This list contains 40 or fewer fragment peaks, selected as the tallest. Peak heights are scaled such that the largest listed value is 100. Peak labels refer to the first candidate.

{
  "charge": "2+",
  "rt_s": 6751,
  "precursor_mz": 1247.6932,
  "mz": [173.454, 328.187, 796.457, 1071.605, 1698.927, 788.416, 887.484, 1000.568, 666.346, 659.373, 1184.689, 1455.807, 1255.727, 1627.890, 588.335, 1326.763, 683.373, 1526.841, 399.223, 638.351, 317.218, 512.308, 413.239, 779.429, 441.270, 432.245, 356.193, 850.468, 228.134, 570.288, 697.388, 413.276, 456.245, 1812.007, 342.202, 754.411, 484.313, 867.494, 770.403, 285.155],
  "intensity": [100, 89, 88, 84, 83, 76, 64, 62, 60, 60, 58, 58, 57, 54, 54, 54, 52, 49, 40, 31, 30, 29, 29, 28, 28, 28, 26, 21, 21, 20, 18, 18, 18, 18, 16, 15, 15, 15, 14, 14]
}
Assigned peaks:
| m/z | ion |
|---|---|
| 228.134 | internal NI |
| 285.155 | internal GNI |
| 317.218 | y3 |
| 328.187 | b3 |
| 342.202 | internal DII |
| 356.193 | internal IAGN |
| 413.239 | internal DIIA |
| 413.276 | a4 |
| 432.245 | y4 |
| 441.270 | b4 |
| 484.313 | a5 |
| 512.308 | b5 |
| 588.335 | y6 |
| 659.373 | y7 |
| 666.346 | b7-NH3 |
| 683.373 | b7 |
| 770.403 | y8-H2O |
| 779.429 | b8-NH3 |
| 788.416 | y8 |
| 796.457 | b8 |
| 850.468 | b9-NH3 |
| 867.494 | b9 |
| 887.484 | y9 |
| 1000.568 | y10 |
| 1071.605 | y11 |
| 1184.689 | y12 |
| 1255.727 | y13 |
| 1326.763 | y14 |
| 1455.807 | y15 |
| 1526.841 | y16 |
| 1627.890 | y17 |
| 1698.927 | y18 |
| 1812.007 | y19 |
Suggested sequence: VDIIAGNIATAEAALALVEAGVDGIK
How sure: high
Modifications: none; Chemical formula: C110H188N28O37; Monoisotopic mass: 2493.3690 Da; Bonds covered: 19 of 25; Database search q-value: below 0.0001; Species: Sulfurospirillum multivorans; Precursor neutral mass: 2493.372 Da; Order taken from the database: V1-I3, G6-N7, G21-V22, G24-K26

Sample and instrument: Organisms in this study: Sulfurospirillum multivorans and Sulfurospirillum cavolei NBRC 109482. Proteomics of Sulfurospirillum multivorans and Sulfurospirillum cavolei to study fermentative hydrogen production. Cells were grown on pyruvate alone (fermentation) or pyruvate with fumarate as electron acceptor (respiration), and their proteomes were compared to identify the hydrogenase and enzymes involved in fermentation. The sample: material: cells; extract: crude extract, short SDS gel cleanup. Proteolysis: trypsin. MS/MS on Orbitrap Fusion, fragmentation by HCD.